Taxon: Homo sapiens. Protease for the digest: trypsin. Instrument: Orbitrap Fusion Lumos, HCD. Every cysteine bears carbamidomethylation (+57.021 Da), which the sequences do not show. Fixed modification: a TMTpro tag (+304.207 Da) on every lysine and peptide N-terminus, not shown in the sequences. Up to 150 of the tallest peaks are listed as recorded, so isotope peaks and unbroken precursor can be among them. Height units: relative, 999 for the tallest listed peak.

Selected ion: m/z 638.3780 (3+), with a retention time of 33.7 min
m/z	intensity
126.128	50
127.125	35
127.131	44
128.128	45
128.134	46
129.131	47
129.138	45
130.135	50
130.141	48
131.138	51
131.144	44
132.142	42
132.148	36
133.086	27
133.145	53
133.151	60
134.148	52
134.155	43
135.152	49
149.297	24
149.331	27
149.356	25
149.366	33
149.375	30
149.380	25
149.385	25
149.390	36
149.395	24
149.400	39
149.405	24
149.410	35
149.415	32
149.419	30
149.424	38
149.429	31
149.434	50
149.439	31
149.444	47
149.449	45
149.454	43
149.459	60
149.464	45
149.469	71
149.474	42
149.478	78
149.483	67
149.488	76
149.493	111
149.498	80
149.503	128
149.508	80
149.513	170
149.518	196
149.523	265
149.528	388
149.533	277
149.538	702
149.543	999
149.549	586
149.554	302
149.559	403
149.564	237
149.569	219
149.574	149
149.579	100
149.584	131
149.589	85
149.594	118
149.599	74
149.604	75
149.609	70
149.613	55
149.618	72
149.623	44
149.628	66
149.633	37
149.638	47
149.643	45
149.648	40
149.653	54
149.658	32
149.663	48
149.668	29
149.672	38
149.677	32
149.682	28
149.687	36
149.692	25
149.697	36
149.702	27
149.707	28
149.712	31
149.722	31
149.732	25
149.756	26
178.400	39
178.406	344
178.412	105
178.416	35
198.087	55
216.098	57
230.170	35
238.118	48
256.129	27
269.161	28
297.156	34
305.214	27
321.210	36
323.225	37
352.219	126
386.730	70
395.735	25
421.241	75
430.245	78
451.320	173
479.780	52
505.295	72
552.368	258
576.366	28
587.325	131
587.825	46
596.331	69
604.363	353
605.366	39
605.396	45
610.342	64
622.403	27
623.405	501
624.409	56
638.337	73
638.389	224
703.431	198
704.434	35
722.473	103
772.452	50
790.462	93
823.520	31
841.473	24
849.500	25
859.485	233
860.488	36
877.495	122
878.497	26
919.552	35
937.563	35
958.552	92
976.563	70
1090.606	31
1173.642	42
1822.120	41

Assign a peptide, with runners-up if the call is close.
{"EAVVSSVNTVATK": 0.99}

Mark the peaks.
451.320 (y1), 552.368 (y2), 623.405 (y3), 722.473 (y4), 823.520 (y5), 937.563 (y6), 505.295 (b2), 604.363 (b3), 703.431 (b4), 790.462 (b5), 877.495 (b6), 976.563 (b7), 1090.606 (b8), 605.396 (y3-H2O), 919.552 (y6-H2O), 772.452 (b5-H2O), 859.485 (b6-H2O), 958.552 (b7-H2O), 1173.642 (b9-H2O), 576.366 (a3), 849.500 (a6), 305.214 (cleaved tag), 126.128 (tag reporter), 127.125 (tag reporter), 127.131 (tag reporter), 128.128 (tag reporter), 128.134 (tag reporter), 129.131 (tag reporter), 129.138 (tag reporter), 130.135 (tag reporter), 130.141 (tag reporter), 131.138 (tag reporter), 131.144 (tag reporter), 132.142 (tag reporter), 132.148 (tag reporter), 133.145 (tag reporter), 133.151 (tag reporter), 134.148 (tag reporter), 134.155 (tag reporter), 135.152 (tag reporter), 605.366 (b3 isotope), 624.409 (y3 isotope), 704.434 (b4 isotope), 860.488 (b6-H2O isotope), 878.497 (b6 isotope)

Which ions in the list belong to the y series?
y1, y2, y3, y4, y5 and y6.

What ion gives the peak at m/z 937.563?
The m/z 937.563 peak is y6, meaning the last 6 residues (NTVATK), charge 1+.

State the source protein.
Gamma-synuclein (SNCG, O76070), residues 68 to 80.